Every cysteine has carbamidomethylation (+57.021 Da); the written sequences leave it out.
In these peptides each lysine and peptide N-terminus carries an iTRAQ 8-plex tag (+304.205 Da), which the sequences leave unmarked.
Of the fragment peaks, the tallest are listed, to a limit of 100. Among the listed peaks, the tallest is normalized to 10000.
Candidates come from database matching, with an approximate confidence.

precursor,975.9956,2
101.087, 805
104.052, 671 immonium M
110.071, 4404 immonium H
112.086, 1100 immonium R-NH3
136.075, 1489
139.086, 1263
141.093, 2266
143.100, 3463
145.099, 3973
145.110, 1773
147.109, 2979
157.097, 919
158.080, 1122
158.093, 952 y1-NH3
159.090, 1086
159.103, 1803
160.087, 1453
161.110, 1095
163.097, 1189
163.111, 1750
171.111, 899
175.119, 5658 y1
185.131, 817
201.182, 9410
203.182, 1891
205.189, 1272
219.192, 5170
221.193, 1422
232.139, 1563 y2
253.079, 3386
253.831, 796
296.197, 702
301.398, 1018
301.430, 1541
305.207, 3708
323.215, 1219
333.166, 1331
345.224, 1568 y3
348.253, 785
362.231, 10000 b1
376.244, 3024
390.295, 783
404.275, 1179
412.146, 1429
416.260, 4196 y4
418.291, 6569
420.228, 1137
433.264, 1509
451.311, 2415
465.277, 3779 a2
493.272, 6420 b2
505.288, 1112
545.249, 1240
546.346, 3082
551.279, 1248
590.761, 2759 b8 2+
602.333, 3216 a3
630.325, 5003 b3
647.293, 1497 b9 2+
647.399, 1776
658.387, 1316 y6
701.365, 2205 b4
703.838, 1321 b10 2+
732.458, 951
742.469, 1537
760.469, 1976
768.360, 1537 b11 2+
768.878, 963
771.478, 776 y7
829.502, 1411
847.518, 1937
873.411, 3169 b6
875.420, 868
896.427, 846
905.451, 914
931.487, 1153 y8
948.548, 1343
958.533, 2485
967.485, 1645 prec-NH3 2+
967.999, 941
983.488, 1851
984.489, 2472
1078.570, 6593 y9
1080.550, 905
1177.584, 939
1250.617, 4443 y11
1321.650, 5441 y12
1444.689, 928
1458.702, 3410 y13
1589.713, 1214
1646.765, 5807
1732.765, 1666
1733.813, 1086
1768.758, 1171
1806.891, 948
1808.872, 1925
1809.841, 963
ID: GMHAGDFCLLEALGR
Assignment confidence: 99%
Elemental formula: C77[13C]7H135N24[15N]O24S2
Mass error: +0.4 ppm
Explained intensity: 40%
Cleavages seen: 13 of 14
Protein match: Innexin (inx, A0A3R7QL91)
Location: 321-335
Protein's organism: Penaeus vannamei
Precursor neutral mass: 1949.977 Da
Residues whose order the peaks leave open: G5-D6

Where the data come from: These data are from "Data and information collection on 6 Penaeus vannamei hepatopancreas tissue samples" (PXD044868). Sample: Penaeus vannamei. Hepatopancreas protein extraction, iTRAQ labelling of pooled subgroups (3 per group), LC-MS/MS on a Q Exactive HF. Recorded for this sample: material: hepatopancreas; treatment: white spot syndrome virus infection; time: 12 h post infection. The peptides result from digestion with trypsin. MS/MS acquired on Q Exactive HF.